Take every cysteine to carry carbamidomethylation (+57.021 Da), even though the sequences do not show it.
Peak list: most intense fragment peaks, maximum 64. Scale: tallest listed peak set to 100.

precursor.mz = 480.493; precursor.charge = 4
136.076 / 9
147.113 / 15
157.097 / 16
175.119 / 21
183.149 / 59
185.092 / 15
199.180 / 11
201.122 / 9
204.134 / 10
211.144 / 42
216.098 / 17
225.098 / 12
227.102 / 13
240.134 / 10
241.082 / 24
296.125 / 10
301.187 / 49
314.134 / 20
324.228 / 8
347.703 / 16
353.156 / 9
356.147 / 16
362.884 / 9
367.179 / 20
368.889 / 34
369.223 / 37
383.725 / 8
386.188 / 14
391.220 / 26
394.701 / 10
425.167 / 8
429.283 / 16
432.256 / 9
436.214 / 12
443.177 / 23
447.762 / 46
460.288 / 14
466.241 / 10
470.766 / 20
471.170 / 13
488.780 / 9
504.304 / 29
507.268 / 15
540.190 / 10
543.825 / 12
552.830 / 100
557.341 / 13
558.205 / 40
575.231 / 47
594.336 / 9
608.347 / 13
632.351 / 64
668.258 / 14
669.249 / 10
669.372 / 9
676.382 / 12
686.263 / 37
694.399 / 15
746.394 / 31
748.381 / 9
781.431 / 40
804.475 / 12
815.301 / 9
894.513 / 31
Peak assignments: [(147.11, "y1"), (204.13, "y2"), (301.19, "y3"), (429.28, "y4"), (557.34, "y5"), (694.40, "y6"), (347.70, "y6^2"), (781.43, "y7"), (391.22, "y7^2"), (894.51, "y8"), (447.76, "y8^2"), (504.30, "y9^2"), (552.83, "y10^2"), (368.89, "y10^3"), (185.09, "b2"), (314.13, "b3"), (443.18, "b4"), (558.21, "b5"), (686.26, "b6"), (815.30, "b7"), (543.83, "y10-H2O^2"), (608.35, "y11-H2O^2"), (296.13, "b3-H2O"), (425.17, "b4-H2O"), (540.19, "b5-H2O"), (668.26, "b6-H2O"), (157.10, "a2"), (183.15, "internal-PI-CO"), (201.12, "internal-IS"), (211.14, "internal-PI"), (225.10, "internal-SH"), (227.10, "internal-PE"), (324.23, "internal-PII"), (353.16, "internal-SHQ"), (356.15, "internal-PEE"), (466.24, "internal-ISHQ"), (471.17, "internal-PEED"), (676.38, "internal-PIISHQ"), (369.22, "y10^3+i")]
Interpretation: SPEEDQEPIISHQKPGK
Conf.: confident
Runners-up: -
Elemental formula: C82H131N23O30
Theoretical neutral mass: 1917.9432 Da
Cleavages seen: 15 of 16
Protein: Elongin-A (Eloa, Q8CB77)
Location: 195-211
Organism: Mus musculus
Neutral mass: 1917.943 Da
Stretches of unproven order: S1-P2

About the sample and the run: Source organism: Mus musculus. Conditions of this sample: strain: B16F10; material: cells; genotype: stable expression of TurboID-MFN2; extract: streptavidin pull-down of biotinylated proteins. Proteins were digested with trypsin. Tandem mass spectra were obtained on Q Exactive by means of HCD fragmentation.